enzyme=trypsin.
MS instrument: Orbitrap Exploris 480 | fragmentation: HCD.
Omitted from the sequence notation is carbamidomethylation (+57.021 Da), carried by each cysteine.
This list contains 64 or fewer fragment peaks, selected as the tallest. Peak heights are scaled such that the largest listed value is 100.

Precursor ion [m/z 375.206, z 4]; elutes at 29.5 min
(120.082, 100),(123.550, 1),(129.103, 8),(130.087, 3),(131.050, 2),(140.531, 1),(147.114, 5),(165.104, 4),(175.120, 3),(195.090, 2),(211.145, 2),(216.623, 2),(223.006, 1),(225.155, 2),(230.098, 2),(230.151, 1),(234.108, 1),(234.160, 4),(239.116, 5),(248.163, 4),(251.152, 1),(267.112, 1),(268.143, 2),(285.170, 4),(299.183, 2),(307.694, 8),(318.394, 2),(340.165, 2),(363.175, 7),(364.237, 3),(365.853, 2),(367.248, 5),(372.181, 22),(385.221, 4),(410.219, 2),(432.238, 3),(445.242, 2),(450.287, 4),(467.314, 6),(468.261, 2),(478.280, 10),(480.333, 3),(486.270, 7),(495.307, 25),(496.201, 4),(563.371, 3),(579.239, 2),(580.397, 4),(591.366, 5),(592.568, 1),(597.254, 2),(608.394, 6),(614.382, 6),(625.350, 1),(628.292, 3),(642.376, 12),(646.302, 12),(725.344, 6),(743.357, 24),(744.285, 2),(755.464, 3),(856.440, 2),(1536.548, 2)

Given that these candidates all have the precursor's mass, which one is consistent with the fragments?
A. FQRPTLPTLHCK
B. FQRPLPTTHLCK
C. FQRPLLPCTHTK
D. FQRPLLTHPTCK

C: FQRPLLPCTHTK. b and y ions matched to peaks: 3 for A, 5 for B, 12 for C and 8 for D.

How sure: 99%
Peak labels: 147.114 [y1], 248.163 [y2], 385.221 [y3], 486.270 [y4], 646.302 [y5], 743.357 [y6], 372.181 [y6^2+], 856.440 [y7], 432.238 [b3], 216.623 [b3^2+], 642.376 [b5], 755.464 [b6], 129.103 [y1-H2O], 130.087 [y1-NH3], 230.151 [y2-H2O], 468.261 [y4-H2O], 628.292 [y5-H2O], 725.344 [y6-H2O], 363.175 [y6-H2O^2+], 625.350 [b5-NH3], 614.382 [a5], 211.145 [PL internal], 239.116 [TH internal], 285.170 [QR internal], 340.165 [THT internal], 367.248 [RPL internal], 480.333 [RPLL internal], 495.307 [QRPL internal], 496.201 [PCTH internal], 120.082 [Imm-F]